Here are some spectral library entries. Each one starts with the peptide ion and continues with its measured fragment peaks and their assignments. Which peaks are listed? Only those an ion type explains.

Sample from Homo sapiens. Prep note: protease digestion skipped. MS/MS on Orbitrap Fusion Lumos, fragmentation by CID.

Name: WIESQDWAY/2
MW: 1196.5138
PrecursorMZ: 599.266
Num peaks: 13
182.081 220 y1
253.118 182 y2
429.213 179 b3
439.197 95 y3
554.225 261 y4
626.290 39 b5-H2O
644.305 317 b5
759.332 161 b6
769.315 126 y6
945.411 383 b7
998.434 90 b8-H2O
999.426 127 b8-NH3
1016.448 999 b8
P(correct): 0.99

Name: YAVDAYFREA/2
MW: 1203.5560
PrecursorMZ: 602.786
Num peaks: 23
201.087 87 y2-H2O
207.113 256 a2
235.108 318 b2
334.176 138 b3
350.134 50 int(DAY)
375.198 316 y3
431.192 46 b4-H2O
449.203 300 b4
485.735 76 y8²⁺
486.237 78 y8²⁺ 13C
492.246 31 a5
493.740 62 b8²⁺
502.229 58 b5-H2O
520.240 280 b5
522.267 713 y4
558.261 579 b9²⁺
683.301 253 b6
685.330 889 y5
756.367 408 y6
830.373 161 b7
871.395 999 y7
970.463 681 y8
986.473 406 b8
P(correct): 0.99

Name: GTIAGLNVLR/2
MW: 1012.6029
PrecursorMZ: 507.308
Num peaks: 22
175.119 63 y1
254.150 275 b3-H2O
272.160 49 b3
288.203 177 y2
315.202 73 a4
325.187 65 b4-H2O
343.197 294 b4
382.208 78 b5-H2O
387.271 98 y3
400.219 51 b5
428.274 254 y8²⁺
501.314 198 y4
610.320 47 b7-NH3
614.399 175 y5
671.420 999 y6
709.389 58 b8-NH3
726.416 82 b8
742.457 467 y7
821.488 42 b9-H2O
822.473 45 b9-NH3
839.499 133 b9
855.541 42 y8
P(correct): 0.99

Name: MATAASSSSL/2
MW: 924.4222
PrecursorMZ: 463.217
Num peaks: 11
201.123 79 y2-H2O
219.133 106 y2
306.165 106 y3
375.186 106 y4-H2O
393.197 876 y4
480.229 745 y5
515.228 175 b6-H2O
533.238 999 b6
622.305 83 y7
776.324 101 b9-H2O
794.333 138 b9
P(correct): 0.95